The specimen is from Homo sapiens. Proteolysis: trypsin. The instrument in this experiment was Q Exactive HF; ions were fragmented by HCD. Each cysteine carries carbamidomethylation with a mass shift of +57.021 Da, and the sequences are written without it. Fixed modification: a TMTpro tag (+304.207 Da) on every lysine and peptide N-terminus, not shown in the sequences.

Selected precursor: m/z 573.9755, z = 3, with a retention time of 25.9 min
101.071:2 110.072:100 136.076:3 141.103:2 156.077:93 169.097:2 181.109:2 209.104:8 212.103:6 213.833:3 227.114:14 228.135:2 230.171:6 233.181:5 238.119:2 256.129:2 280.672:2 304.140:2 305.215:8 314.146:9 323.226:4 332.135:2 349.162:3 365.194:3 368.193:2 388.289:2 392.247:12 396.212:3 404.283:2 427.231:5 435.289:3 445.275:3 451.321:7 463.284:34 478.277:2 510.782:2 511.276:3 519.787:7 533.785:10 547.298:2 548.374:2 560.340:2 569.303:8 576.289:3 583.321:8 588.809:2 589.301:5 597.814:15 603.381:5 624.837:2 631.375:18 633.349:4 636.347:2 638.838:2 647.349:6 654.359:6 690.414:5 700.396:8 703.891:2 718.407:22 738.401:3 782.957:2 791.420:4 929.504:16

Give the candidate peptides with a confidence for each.
SAPASPNHAGVLSAH, probability 99%

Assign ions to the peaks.
ion	m/z
y1	156.08
y2	227.11
y3	314.15
y4	427.23
y6	583.32
y7	654.36
y8	791.42
y8^2+	396.21
b1	392.25
b2	463.28
b3	560.34
b4	631.38
b5	718.41
b7	929.50
b8^2+	533.79
b9^2+	569.30
b10^2+	597.81
b11^2+	647.35
b12^2+	703.89
y2-18	209.10
y7-18	636.35
b2-18	445.28
b5-18	700.40
b10-18^2+	588.81
b10-17^2+	589.30
b11-17^2+	638.84
b13-18^2+	738.40
a2	435.29
a4	603.38
a5	690.41
int. AP-28	141.10
int. AP	169.10
int. PN	212.10
int. AGV	228.14
int. PAS-18	238.12
int. PAS	256.13
int. PNH	349.16
int. HAGV	365.19
int. PNHAGV	576.29
immonium H	110.07
tag ion	305.22